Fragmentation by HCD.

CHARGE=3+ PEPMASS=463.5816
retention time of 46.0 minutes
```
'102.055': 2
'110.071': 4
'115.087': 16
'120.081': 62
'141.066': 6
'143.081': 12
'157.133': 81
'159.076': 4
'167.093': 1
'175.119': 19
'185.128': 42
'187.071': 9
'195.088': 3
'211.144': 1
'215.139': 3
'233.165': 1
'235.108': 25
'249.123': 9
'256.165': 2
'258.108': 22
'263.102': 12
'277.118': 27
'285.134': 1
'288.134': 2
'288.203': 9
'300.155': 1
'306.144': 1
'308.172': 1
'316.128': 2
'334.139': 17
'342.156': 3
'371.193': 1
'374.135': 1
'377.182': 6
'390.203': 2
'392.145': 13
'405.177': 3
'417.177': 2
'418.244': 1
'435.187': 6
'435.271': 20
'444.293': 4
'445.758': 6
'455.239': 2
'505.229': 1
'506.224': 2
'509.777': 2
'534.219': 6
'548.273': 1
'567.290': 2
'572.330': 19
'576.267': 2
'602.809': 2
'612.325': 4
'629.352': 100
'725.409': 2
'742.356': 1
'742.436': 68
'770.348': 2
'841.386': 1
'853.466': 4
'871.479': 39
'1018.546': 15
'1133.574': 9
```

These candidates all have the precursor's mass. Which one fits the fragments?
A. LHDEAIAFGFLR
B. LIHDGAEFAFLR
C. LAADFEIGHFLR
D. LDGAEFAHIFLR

LAADFEIGHFLR, option C.

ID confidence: 99%
Peaks accounted for: Imm-E 102.055, Imm-H 110.071, internal-AA-CO 115.087, Imm-F 120.081, internal-AA 143.081, a(2) 157.133, internal-AD-CO 159.076, internal-GH-CO 167.093, y(1) 175.119, b(2) 185.128, internal-AD 187.071, internal-GH 195.088, internal-DF-CO 235.108, internal-FE-CO 249.123, b(3) 256.165, internal-AAD 258.108, internal-DF 263.102, internal-FE 277.118, internal-HF 285.134, y(2) 288.203, internal-EIG 300.155, internal-IGH 308.172, internal-ADF 334.139, internal-GHF 342.156, b(4) 371.193, internal-DFE-H2O 374.135, internal-FEI 390.203, internal-DFE 392.145, internal-AADF 405.177, y(3)-NH3 418.244, y(3) 435.271, internal-IGHF 455.239, internal-DFEI 505.229, y(8)²⁺ 509.777, y(9)²⁺ 567.290, y(4) 572.330, y(10)²⁺ 602.809, y(5)-NH3 612.325, y(5) 629.352, y(6)-NH3 725.409, y(6) 742.436, y(7)-H2O 853.466, y(7) 871.479, y(8) 1018.546, y(9) 1133.574